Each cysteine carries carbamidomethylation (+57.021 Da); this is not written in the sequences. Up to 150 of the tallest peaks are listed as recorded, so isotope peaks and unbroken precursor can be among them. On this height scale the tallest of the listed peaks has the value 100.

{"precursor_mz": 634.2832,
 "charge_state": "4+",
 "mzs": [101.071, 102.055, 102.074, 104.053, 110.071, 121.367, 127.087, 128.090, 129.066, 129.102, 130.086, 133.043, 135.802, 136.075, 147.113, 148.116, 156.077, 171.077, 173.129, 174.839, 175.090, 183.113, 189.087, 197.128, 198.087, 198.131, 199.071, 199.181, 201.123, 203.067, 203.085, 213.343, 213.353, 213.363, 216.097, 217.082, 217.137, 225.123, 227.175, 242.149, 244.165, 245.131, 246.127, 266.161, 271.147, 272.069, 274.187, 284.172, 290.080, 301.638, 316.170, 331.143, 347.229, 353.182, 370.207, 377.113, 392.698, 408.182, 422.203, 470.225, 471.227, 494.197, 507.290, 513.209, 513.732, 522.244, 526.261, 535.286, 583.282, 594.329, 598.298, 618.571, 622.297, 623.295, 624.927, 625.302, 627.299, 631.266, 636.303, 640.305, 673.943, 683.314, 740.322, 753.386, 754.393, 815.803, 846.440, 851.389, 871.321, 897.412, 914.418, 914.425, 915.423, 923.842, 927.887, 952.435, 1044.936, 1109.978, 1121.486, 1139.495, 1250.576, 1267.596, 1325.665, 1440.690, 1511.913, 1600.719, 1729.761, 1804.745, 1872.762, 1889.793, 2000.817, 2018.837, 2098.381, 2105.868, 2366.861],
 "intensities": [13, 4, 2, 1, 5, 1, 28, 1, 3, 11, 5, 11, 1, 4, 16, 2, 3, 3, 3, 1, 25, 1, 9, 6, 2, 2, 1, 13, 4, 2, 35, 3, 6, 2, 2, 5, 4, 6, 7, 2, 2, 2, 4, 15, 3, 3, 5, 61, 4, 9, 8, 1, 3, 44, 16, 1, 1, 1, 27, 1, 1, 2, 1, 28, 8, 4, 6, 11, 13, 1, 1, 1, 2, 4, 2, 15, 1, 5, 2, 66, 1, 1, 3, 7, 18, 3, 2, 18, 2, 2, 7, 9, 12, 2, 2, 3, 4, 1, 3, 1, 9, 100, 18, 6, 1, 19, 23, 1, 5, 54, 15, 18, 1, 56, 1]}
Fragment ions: 147.113 y1 +K; 347.229 y3 +SI; 636.303 y5 +CE; 846.440 y7 +PI; 1325.665 y11; 1440.690 y12 +D; 1600.719 y13 +C; 1729.761 y14 +E; 1889.793 y15 +C; 2018.837 y16 +E; 2105.868 y17 +S; 1109.978 y18²⁺ +L; 740.322 y18³⁺; 203.085 b2 +AM; 316.170 b3 +L; 129.102 y1-H2O; 130.086 y1-NH3; 1872.762 y15-NH3; 2000.817 y16-H2O; 175.090 a2; 377.113 int SEC; 102.055 imm E; 104.053 imm M; 110.071 imm H; 133.043 imm C(cam); 148.116 y1 iso1
Putative peptide: AMLLSECECDGHERPICESIK
Assignment confidence: 99%
Molecular formula: C102H168N30O37S4
Theoretical neutral mass: 2533.1070 Da
Backbone bonds with an ion: 13 of 20
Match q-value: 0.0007
Observed mass: 2533.104 Da
Order taken from the database: A1-M2, G11-R14, P15-I16, C17-E18, S19-I20

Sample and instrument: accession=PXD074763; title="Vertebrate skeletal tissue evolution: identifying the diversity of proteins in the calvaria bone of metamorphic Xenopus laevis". The biological source of the sample is Xenopus laevis. Sample details: material: calvaria bone (frontoparietal); time: stage NF60 (metamorphic tadpole). Enzyme used for proteolysis: trypsin. For these measurements the instrument was Q Exactive HF-X. Peaks come from MaxQuant's processed lists, in which most multiply charged fragments are given as 1+.